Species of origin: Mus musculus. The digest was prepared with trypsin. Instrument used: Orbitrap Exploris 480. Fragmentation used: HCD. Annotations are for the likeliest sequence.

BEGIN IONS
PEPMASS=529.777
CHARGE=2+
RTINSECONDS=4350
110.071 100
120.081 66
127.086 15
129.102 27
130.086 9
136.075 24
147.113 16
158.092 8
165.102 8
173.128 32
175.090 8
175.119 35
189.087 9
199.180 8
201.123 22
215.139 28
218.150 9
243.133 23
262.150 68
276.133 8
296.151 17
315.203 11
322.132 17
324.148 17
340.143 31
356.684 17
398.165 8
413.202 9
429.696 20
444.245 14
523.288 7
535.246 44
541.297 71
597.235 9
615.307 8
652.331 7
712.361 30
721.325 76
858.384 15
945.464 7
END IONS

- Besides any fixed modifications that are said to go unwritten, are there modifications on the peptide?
  No modification to report.

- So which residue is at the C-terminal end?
  The residue is lysine (K).

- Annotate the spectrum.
  y1 +K 147.113; y2 +A 218.150; y4 +PE 444.245; y5 +P 541.297; y8 +EFQ 945.464; b2 +IE 243.133; b5 +FQP 615.307; b6 +P 712.361; y1-H2O 129.102; y1-NH3 130.086; y2-NH3 201.123; y5-H2O 523.288; y6-NH3 652.331; a2 215.139; FQ internal 276.133; imm F 120.081

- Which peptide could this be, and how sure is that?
  - IEFQPPEAK: 99%

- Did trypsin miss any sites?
  There are none.